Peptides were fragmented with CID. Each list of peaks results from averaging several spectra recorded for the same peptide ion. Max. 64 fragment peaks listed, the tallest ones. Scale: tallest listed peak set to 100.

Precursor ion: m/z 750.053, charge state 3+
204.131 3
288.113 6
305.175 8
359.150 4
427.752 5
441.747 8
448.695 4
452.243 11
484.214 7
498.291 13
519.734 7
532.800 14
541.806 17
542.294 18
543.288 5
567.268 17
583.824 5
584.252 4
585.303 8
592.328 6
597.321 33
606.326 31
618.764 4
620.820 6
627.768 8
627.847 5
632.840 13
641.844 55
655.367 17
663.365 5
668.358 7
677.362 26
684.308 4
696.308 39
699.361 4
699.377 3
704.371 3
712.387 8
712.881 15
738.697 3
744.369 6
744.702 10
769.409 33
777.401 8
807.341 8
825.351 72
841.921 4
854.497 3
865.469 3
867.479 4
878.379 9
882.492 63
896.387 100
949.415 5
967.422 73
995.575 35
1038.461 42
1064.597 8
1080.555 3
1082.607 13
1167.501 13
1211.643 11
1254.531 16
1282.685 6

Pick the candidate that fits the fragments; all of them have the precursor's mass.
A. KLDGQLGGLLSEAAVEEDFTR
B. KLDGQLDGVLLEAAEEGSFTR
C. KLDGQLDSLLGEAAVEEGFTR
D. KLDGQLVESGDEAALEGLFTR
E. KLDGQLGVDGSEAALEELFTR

A (KLDGQLGGLLSEAAVEEDFTR).

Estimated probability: 0.99
Fragment matches:
  288.113 internal-SEA
  359.150 internal-SEAA
  441.747 b9^2
  498.291 b10^2
  532.800 b11-H2O^2
  541.806 b11^2
  597.321 b12-H2O^2
  606.326 b12^2
  618.764 y11-NH3^2
  632.840 b13-H2O^2
  641.844 b13^2
  655.367 b6
  668.358 b14-H2O^2
  677.362 b14^2
  712.387 b7
  744.369 p-NH3^3
  744.702 p-NH3^3 M+1
  769.409 b8
  854.497 a9
  865.469 b9-NH3
  878.379 y7-NH3
  882.492 b9
  949.415 y8-NH3
  995.575 b10
  1064.597 b11-H2O
  1082.607 b11
  1211.643 b12
  1282.685 b13